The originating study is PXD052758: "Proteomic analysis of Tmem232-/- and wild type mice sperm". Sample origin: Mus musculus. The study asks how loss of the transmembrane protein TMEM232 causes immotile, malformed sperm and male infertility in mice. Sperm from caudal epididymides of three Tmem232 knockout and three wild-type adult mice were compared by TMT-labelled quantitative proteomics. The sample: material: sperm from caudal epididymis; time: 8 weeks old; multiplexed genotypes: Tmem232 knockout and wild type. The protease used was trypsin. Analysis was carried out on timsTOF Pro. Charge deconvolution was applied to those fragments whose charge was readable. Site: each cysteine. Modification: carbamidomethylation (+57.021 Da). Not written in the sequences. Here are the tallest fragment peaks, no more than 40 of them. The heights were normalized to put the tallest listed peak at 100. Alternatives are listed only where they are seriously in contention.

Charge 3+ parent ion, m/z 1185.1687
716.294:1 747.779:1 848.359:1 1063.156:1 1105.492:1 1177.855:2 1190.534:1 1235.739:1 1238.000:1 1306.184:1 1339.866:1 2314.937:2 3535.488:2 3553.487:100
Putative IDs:
1. HFQIDYDEDGNCSLIISDVCGDDDAKYTCK [weak]
Peak identities:
y12 2+	716.294
b12 2+	747.779
precursor	3553.487